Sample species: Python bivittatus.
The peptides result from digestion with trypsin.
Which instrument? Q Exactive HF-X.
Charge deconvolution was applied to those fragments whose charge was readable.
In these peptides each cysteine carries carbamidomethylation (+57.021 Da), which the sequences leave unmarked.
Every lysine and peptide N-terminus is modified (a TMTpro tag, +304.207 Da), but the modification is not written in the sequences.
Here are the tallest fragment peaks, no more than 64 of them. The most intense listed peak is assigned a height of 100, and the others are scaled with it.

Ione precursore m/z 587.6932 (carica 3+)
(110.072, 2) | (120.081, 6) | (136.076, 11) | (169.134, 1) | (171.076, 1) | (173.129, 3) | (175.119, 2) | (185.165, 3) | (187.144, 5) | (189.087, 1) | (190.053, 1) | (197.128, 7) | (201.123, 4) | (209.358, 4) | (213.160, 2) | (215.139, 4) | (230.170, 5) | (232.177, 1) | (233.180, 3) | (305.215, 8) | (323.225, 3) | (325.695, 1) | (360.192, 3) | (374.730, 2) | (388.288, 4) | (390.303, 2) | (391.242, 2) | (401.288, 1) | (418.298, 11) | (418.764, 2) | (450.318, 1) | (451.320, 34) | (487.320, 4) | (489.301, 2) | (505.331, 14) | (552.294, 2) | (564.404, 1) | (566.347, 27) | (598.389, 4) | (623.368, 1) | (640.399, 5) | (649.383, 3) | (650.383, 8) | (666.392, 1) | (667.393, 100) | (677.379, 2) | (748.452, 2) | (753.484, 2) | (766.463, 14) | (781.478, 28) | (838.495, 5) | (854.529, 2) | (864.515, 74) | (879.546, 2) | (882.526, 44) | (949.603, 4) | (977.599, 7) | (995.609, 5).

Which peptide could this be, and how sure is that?
ISYLTLVTDK (confidence 0.99)

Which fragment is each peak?
Y immonium 136.076 | internal VT-CO 173.129 | internal LV-CO 185.165 | internal LT-CO 187.144 | internal LT-H2O 197.128 | internal VT 201.123 | internal LV 213.160 | internal LT 215.139 | intact tag 305.215 | y4-H2O++ 374.730 | a1 390.303 | b1 418.298 | y1 451.320 | b2-H2O 487.320 | b2 505.331 | y2 566.347 | a3 640.399 | y3-H2O 649.383 | b3-H2O 650.383 | y3 667.393 | y4-H2O 748.452 | a4 753.484 | y4 766.463 | b4 781.478 | a5 854.529 | b5-H2O 864.515 | y5 879.546 | b5 882.526 | b6-H2O 977.599 | b6 995.609

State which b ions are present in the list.
b1, b2, b4, b5 and b6.

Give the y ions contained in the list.
y1, y2, y3, y4 and y5.

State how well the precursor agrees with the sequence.
Against the calculated m/z of 587.6933, the error is -0.2 ppm.

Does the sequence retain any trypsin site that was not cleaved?
Missed cleavages: none.